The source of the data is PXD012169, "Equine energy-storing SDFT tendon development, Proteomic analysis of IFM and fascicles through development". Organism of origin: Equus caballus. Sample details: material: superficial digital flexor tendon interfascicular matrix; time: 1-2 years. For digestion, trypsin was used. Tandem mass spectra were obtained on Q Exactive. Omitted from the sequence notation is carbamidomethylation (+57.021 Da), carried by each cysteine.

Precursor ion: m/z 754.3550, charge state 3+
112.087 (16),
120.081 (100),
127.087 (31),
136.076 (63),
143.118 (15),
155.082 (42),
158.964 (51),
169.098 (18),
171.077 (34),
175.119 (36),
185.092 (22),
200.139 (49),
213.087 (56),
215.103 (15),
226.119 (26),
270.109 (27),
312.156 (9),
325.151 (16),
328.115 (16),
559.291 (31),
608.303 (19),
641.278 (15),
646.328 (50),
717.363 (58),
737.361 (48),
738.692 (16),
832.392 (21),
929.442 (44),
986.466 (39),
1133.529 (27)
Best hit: VDDPDVGPAYVFGPDASGGQAAR [0.90]
Elemental formula: C98H145N27O35 | Calculated mass: 2260.0396 Da | Precursor mass error: +1.6 ppm | Share of listed intensity explained: 75% | Bond coverage: 10 of 22 | Species: Equus caballus | Order not shown by the fragments: V1-D2, D3-V6, G7-V11, G18-A22
Fragment ions: y1 (175.119), y6 (559.291), y7 (646.328), y8 (717.363), y9 (832.392), y10 (929.442), y11 (986.466), y12 (1133.529), b2 (215.103), b6 (641.278), int GP-CO (127.087), int GP (155.082), int PA (169.098), int DP-CO (185.092), int DP (213.087), int GPA (226.119), int GPD (270.109), int PDV (312.156), int DDP (328.115), Imm-R-NH3 (112.087), Imm-F (120.081), Imm-Y (136.076)